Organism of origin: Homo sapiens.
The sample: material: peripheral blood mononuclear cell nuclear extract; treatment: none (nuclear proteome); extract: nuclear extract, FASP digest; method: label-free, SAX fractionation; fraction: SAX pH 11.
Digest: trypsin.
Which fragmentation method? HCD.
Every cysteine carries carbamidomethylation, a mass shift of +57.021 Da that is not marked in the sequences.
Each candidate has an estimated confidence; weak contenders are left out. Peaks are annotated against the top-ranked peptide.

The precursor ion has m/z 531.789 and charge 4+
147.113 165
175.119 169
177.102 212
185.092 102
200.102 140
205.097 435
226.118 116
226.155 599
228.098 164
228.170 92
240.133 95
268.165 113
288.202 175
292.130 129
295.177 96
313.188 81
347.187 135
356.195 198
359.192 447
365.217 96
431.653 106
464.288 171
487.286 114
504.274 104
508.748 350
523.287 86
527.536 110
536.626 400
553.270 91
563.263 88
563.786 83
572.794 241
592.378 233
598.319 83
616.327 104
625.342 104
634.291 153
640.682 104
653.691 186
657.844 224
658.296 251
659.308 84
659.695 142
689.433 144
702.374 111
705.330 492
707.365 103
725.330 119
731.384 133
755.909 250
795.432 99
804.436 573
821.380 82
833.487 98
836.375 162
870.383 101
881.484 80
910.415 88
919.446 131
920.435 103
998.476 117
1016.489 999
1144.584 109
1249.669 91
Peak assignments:
147.113 y1
359.192 y3
487.286 y4
616.327 y5
919.446 y8
1016.489 y9
508.748 y9²⁺
1144.584 y10
572.794 y10²⁺
657.844 y12²⁺
755.909 y14²⁺
504.274 y14³⁺
804.436 y15²⁺
536.626 y15³⁺
640.682 y18³⁺
659.695 y19³⁺
205.097 b2
292.130 b3
356.195 b7²⁺
881.484 b9
598.319 y5-H2O
998.476 y9-H2O
563.786 y10-H2O²⁺
795.432 y15-H2O²⁺
347.187 b7-H2O²⁺
177.102 a2
527.536 prec-NH3⁴⁺
185.092 SP internal
226.155 PK internal
228.170 VK internal
268.165 PVA internal
295.177 SPK-H2O internal
313.188 SPK internal
365.217 PPVA internal
464.288 PPVAV internal
592.378 PPVAVK internal
Possible identities:
* FGSPKPPVAVKPSSEEKPDK: 0.99
Elemental formula: C96H154N24O30; From protein: FYN-binding protein 1 (FYB1, O15117); Residues: 57-76; Organism: Homo sapiens; Residues whose order the peaks leave open: P4-K5, S13-E15, P18-D19